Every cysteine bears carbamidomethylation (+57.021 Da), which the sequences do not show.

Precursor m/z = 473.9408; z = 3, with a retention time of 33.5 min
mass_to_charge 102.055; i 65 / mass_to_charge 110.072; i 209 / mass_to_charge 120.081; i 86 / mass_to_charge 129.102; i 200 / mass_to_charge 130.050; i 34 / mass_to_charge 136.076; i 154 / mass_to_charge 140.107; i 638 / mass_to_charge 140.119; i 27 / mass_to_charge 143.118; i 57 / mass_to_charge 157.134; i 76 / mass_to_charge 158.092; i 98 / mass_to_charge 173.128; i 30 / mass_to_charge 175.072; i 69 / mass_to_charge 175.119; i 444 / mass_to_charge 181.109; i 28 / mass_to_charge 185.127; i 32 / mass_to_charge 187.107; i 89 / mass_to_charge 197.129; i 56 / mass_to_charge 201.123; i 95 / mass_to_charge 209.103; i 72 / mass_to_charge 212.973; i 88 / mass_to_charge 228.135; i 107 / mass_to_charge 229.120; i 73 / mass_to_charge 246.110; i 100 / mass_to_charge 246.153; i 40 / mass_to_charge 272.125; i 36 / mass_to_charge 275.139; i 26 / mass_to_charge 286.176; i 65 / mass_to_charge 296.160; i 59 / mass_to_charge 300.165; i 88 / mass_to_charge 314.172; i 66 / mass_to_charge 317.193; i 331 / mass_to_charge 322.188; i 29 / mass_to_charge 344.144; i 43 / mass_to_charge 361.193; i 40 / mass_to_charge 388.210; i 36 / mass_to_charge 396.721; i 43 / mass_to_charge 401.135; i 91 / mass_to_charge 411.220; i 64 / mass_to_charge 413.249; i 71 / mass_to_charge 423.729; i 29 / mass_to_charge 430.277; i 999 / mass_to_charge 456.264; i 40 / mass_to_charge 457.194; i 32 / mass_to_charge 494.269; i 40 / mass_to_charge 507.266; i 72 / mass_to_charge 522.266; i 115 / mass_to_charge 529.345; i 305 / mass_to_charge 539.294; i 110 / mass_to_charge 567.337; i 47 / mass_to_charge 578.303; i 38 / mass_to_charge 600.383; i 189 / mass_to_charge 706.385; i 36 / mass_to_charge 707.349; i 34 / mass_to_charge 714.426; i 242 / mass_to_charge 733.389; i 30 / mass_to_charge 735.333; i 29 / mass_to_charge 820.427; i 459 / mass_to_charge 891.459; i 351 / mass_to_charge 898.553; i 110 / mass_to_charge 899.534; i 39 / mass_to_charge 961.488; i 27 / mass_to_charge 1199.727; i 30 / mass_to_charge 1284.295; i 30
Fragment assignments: 175.119 = y1, 246.153 = y2, 317.193 = y3, 430.277 = y4, 529.345 = y5, 600.383 = y6, 714.426 = y7, 898.553 = y8, 314.172 = b2, 522.266 = b4, 706.385 = b5, 820.427 = b6, 891.459 = b7, 158.092 = y1-17, 300.165 = y3-17, 413.249 = y4-17, 296.160 = b2-18, 157.134 = a1, 286.176 = a2, 494.269 = a4, 181.109 = int. AH-28, 185.127 = int. IA, 209.103 = int. AH, 322.188 = int. HK(prop), 507.266 = int. AHK(prop)N, 102.055 = imm. E, 110.072 = imm. H
Peptide call: K(prop)EAHK(prop)NAVIAAR
Assignment confidence: 45%
Competing matches: (prop)-KEAHK(prop)NAVIAAR - 40%
Source protein: Something about silencing protein 10 (SAS10, Q12136)
Residues: 510-521

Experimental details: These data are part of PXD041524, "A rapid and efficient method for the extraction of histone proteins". The sample comes from Saccharomyces cerevisiae. The protein sample was treated with trypsin for digestion. Instrument of acquisition: Q Exactive HF.